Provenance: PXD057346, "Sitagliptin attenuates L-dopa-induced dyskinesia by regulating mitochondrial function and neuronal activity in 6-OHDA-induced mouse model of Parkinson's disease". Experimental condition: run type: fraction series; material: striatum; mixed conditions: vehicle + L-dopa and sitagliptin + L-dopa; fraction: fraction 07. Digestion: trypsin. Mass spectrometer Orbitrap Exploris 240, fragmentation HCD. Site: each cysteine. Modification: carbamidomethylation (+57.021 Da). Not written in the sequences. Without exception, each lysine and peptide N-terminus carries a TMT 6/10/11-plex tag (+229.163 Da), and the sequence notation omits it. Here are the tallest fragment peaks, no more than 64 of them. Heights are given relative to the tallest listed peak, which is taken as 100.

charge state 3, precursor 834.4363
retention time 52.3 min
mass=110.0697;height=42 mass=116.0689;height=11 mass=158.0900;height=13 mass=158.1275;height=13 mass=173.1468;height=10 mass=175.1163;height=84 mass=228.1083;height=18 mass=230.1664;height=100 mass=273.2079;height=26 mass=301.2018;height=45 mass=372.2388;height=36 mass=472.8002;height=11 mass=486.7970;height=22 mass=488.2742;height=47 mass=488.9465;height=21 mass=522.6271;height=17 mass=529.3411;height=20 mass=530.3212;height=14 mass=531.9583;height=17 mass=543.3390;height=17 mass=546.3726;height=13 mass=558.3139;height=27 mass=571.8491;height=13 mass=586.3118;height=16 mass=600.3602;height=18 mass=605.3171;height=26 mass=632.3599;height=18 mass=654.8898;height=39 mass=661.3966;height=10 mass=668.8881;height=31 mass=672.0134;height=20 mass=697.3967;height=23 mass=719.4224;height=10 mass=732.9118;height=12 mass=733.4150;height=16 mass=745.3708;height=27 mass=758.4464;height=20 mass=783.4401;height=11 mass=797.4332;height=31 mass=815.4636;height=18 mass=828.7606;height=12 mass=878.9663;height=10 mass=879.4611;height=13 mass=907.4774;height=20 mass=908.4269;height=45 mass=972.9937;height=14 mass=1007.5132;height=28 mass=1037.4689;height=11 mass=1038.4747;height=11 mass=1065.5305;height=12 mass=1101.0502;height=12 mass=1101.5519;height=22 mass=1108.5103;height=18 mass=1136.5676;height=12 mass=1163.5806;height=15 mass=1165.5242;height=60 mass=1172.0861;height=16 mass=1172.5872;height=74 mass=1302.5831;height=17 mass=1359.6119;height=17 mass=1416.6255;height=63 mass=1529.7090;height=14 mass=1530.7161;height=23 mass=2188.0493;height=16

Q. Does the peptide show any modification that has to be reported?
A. No.

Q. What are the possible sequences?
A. AAWGKIGGHGAEYGAEALER - 0.99

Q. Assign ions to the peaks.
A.
230.17 → intact tag
175.12 → y1
1416.63 → y14
1165.52 → y11
488.27 → y4
301.20 → b1
908.43 → y8
110.07 → imm. H
372.24 → b2
668.89 → b9(2+)
797.43 → b12(2+)
1007.51 → b16(2+)
745.37 → y7
558.31 → b3
273.21 → a1
1530.72 → y15 M+1
697.40 → b10(2+)
1101.55 → y19(2+) M+1
486.80 → b5(2+)
907.48 → b14(2+)
1108.51 → y10
600.36 → b8(2+)
1359.61 → y13
543.34 → b6(2+)
1302.58 → y12
733.42 → b11(2+) M+1
1529.71 → y15
530.32 → a3
879.46 → b13(2+) M+1
158.09 → y1-NH3
571.85 → b7(2+)
732.91 → b11(2+)
828.76 → parent-NH3(3+)
1101.05 → y19(2+)
1065.53 → y18(2+)
1038.47 → y9 M+1
1037.47 → y9
878.97 → b13(2+)

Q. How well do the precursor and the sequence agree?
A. Error -14.3 ppm vs. calculated m/z 834.4482.

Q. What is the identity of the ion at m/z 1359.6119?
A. The identity of the m/z 1359.6119 peak is y13: the last 13 residues (GHGAEYGAEALER), charge 1+.

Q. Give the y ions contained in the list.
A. y1, y4, y7, y8, y9, y10, y11, y12, y13, y14, y15, y18 and y19.

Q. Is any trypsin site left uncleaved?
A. No cut occurred after K5, so the count is 1.